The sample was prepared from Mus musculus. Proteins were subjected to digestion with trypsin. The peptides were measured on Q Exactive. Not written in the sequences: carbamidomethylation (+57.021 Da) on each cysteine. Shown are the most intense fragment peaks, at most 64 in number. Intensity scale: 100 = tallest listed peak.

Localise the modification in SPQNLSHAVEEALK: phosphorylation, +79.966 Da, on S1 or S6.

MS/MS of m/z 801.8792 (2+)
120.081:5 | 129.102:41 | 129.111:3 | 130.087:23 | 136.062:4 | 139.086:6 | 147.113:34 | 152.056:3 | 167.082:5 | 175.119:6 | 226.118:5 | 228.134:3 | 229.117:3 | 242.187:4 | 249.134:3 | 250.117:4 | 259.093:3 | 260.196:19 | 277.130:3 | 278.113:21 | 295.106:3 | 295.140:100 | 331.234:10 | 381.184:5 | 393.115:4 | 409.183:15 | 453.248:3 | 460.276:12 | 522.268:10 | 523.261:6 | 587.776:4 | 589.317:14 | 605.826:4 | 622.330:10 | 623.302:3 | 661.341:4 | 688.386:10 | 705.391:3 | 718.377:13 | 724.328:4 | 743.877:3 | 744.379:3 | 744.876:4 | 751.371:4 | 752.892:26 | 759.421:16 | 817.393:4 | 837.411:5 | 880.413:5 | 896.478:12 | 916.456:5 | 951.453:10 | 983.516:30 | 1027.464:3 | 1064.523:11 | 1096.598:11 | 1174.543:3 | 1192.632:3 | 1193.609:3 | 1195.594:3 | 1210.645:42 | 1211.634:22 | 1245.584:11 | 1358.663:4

The modification is assigned to S1: S[+79.9663]PQNLSHAVEEALK. The evidence from y13²⁺ at 718.377, y9 at 983.516 and y11 at 1210.645 fits S1 and not S6.

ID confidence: 99%
Peak annotations: 129.102 = y1-H2O, 130.087 = y1-NH3, 147.113 = y1, 167.082 = b2-H3PO4, 226.118 = int. PQ, 228.134 = int. NL, 229.117 = int. VE, 242.187 = y2-H2O, 259.093 = int. EE, 260.196 = y2, 295.140 = b3-H3PO4, 331.234 = y3, 393.115 = b3, 409.183 = b4-H3PO4, 453.248 = int. PQNL, 460.276 = y4, 522.268 = b5-H3PO4, 523.261 = b10-H3PO4²⁺, 587.776 = b11-H3PO4²⁺, 589.317 = y5, 605.826 = y11²⁺, 623.302 = b12-H3PO4²⁺, 661.341 = y12-NH3²⁺, 688.386 = y6, 718.377 = y13²⁺, 752.892 = precursor-H3PO4²⁺, 759.421 = y7, 817.393 = b8-H3PO4, 896.478 = y8, 916.456 = b9-H3PO4, 983.516 = y9, 1096.598 = y10, 1174.543 = b11-H3PO4, 1192.632 = y11-H2O, 1193.609 = y11-NH3, 1210.645 = y11, 1245.584 = b12-H3PO4, 1358.663 = b13-H3PO4